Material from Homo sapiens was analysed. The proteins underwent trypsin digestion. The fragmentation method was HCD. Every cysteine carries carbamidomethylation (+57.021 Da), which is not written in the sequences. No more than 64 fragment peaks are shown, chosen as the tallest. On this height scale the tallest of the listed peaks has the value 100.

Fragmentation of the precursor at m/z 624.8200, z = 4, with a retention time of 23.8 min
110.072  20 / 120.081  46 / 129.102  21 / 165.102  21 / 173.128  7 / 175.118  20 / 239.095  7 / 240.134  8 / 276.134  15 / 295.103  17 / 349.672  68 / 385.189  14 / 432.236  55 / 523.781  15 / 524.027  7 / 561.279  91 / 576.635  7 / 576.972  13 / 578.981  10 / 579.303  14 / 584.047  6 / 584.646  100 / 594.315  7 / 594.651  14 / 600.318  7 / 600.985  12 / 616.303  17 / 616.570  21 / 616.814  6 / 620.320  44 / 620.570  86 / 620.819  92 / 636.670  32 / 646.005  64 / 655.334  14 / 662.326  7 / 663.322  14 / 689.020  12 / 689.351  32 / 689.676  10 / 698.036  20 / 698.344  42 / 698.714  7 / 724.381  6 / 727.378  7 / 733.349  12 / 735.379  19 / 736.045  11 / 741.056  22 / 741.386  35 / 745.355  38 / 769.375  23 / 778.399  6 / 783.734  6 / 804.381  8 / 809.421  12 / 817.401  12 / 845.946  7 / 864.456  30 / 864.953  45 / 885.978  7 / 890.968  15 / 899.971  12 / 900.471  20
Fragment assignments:
ion	m/z
Imm-H	110.072
Imm-F	120.081
y1+	175.118
b2+	276.134
y5++	349.672
y6++	385.189
y3+	432.236
y16++++	523.781
y16++++ M+1	524.027
y4+	561.279
b13+++	576.635
b13+++ M+1	576.972
y13+++	584.646
b14+++	600.318
parent-H2O++++	620.320
parent-NH3++++	620.570
parent-NH3++++ M+1	620.819
b15+++	646.005
y15+++	655.334
b10++	662.326
b16+++	689.020
y16+++	698.036
y5+	698.344
y17+++	741.056
y17+++ M+1	741.386
b6+	745.355
y6+	769.375
y18+++	783.734
b13++	864.456
b13++ M+1	864.953
b14-H2O++	890.968
b14++	899.971
b14++ M+1	900.471
Sequence: FQEKPDRRHELYKAHEWAR (confidence 0.99)
Molecular formula: C112H166N36O30
Species: Homo sapiens
Order not fixed by the main ion series: P5-D6, R7-E10, L11-K13, W17-A18